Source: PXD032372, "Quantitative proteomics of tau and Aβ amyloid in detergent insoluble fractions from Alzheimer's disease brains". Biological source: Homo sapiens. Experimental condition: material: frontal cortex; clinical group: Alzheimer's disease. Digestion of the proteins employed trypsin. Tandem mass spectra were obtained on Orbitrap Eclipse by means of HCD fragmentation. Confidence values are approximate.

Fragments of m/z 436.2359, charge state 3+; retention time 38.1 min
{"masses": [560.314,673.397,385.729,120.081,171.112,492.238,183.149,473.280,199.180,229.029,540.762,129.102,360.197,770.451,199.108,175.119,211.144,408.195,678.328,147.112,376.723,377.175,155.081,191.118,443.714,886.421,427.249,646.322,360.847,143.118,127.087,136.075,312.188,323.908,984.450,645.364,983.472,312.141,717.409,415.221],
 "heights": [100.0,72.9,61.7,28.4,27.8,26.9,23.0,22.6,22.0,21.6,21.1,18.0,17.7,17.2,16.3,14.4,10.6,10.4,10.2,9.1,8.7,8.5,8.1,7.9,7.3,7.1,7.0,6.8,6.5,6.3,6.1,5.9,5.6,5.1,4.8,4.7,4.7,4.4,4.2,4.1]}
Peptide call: LLPPAHC(+57.02)ETLR
How sure: 99%
Lower-ranked matches: none in contention
Formula: C57H95N17O16S
Bond coverage: 6 of 10
Source protein: N-chimaerin (CHN1, P15882)
Protein's organism: Homo sapiens
Fragment matches: 175.119 (y1), 199.180 (a2), 360.847 (y9^3), 408.195 (y6^2), 443.714 (y7^2), 492.238 (y8^2), 540.762 (y9^2), 678.328 (y5), 886.421 (y7), 983.472 (y8)
Probable co-eluting peptide: TPLSLGQR, charge 2, m/z 436.25; its peaks: 199.108 (b2), 360.197 (y3), 473.280 (y4), 560.314 (y5), 673.397 (y6), 770.451 (y7)